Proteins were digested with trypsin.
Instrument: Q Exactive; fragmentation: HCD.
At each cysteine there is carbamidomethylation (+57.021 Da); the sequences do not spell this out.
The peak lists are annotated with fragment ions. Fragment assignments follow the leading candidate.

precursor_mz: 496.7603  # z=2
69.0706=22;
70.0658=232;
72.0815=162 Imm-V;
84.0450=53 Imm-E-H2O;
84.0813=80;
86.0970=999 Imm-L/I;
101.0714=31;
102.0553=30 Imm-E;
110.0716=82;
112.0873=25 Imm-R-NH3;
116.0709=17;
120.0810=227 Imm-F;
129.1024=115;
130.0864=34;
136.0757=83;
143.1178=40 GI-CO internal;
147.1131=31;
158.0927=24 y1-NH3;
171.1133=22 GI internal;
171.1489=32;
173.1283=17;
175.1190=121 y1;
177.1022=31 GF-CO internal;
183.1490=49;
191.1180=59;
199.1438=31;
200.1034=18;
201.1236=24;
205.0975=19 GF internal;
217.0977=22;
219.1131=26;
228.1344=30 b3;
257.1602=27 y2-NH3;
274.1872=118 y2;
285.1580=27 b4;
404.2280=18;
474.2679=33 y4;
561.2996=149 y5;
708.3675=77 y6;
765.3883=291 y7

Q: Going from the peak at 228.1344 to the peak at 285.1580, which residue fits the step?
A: Observed difference: 57.0236. Matching residue: glycine (G). Residue mass: 57.0215.

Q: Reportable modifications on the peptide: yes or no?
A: No, nothing to report.

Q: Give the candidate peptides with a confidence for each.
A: GGIGFSAEVR (prob. 99%)

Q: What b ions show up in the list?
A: b3 and b4.

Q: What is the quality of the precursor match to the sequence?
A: Theory gives m/z 496.7616; the error is then -2.7 ppm.

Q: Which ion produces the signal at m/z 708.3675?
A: m/z 708.3675 corresponds to y6, i.e. the last 6 residues (FSAEVR), charge 1+.

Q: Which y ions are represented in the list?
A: y1, y2, y4, y5, y6 and y7.